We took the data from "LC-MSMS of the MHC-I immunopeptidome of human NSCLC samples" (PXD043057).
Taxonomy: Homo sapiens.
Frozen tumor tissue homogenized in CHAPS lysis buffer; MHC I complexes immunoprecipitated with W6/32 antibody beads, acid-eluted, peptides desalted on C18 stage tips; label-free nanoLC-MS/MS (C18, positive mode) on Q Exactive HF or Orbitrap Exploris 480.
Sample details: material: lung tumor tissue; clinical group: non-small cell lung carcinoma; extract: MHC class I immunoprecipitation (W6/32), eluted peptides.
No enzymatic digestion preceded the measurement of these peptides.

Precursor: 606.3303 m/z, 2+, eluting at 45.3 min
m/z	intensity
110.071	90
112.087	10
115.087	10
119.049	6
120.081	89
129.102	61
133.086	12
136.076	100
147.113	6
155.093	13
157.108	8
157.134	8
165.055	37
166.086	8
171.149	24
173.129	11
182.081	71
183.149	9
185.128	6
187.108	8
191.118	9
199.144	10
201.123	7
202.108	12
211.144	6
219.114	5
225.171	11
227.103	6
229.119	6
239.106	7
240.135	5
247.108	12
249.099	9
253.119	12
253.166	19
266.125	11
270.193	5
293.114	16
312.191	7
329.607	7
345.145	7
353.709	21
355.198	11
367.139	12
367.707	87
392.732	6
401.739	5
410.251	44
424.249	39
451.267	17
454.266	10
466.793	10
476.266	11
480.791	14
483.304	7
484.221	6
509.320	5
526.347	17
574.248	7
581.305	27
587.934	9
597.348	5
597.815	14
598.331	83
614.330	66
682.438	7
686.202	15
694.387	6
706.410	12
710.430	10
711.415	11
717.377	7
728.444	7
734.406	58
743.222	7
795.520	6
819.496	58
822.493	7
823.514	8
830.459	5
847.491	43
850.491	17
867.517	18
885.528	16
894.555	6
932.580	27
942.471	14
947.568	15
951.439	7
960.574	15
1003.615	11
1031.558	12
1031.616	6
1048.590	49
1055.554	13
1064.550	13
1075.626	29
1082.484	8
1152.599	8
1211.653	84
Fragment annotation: {"y1 +Y": 182.08, "y2 +Y": 345.15, "y4 +LR": 614.33, "y7 +VND": 942.47, "y8 +L": 1055.55, "b2 +RL": 270.19, "b4 +VN": 483.30, "b5 +D": 598.33, "b6 +L": 711.42, "b7 +R": 867.52, "y3-NH3": 484.22, "b2-NH3": 253.17, "b5-NH3": 581.31, "b6-NH3": 694.39, "b7-NH3": 850.49, "parent-NH3++": 597.82, "parent": 1211.65, "Imm-R-NH3": 112.09, "Imm-Y": 136.08}
ID: RLVNDLRYY - confident, 99%
PTMs: none; Molecular formula: C55H86N16O15; Calculated mass: 1210.6459 Da; Error: +0.2 ppm; Source protein: Exportin-6 (XPO6, Q96QU8); Protein positions: 1103-1111; Protein's organism: Homo sapiens; Neutral mass: 1210.646 Da; Order not shown by the fragments: V3-N4
Looks chimeric with: HQLRAQILAY/2 at m/z 606.85, with y2 253.12, b2 266.13, b6 734.41, b7 847.49, y8 947.57, b8 960.57, b9 1031.62, y9 1075.63